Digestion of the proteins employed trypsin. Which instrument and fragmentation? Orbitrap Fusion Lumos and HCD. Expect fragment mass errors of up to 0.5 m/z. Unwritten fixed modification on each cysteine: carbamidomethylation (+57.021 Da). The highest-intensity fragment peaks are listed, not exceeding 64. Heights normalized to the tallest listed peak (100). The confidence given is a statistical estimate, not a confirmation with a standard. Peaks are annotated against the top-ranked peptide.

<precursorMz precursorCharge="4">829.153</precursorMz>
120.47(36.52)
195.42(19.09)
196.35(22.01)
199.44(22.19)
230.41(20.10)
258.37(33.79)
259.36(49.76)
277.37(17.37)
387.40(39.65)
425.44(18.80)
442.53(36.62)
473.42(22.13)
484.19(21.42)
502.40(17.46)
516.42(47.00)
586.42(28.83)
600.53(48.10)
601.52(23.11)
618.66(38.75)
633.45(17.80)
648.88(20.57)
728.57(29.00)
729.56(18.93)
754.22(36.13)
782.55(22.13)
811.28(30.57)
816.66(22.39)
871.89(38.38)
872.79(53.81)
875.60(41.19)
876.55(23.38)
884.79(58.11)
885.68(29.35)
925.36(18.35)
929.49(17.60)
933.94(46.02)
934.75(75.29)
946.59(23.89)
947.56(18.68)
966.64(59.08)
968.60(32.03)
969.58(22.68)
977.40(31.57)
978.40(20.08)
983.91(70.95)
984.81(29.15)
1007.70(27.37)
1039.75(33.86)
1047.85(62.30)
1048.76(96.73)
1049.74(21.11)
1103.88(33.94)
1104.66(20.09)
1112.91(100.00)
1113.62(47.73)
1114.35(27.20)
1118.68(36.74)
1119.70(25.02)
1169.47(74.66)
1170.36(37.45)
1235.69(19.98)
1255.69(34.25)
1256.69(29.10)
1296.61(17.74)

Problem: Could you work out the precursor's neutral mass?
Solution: Applying (m/z − 1.00728) × 4 yields 3312.583 Da.

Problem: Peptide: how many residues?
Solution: It contains 29 residues.

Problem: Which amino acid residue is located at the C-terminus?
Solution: R = arginine.

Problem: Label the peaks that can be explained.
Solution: 442.53 = y4 | 600.53 = y6 +GT | 728.57 = y7 +Q | 875.60 = y8 +F | 946.59 = y9 +A | 1047.85 = y10 +T | 1118.68 = y11 +A | 1255.69 = y12 +H | 811.28 = y15++ +DHL | 884.79 = y16++ +F | 933.94 = y17++ +V | 983.91 = y18++ +V | 1112.91 = y20++ +EE | 1169.47 = y21++ +L | 277.37 = b2 +EM[+15.9949] | 633.45 = b5 +QEV | 977.40 = b8 +DTQ | 425.44 = y4-NH3 or b7++ | 120.47 = imm(F) | 601.52 = y6 M+1 | 876.55 = y8 M+1 | 978.40 = b8 M+1 | 1119.70 = y11 M+1 | 1256.69 = y12 M+1

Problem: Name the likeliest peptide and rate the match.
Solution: EM[+15.9949]QEVDTQLEEVVFDHLHATAFQGTPLGR, probability 0.99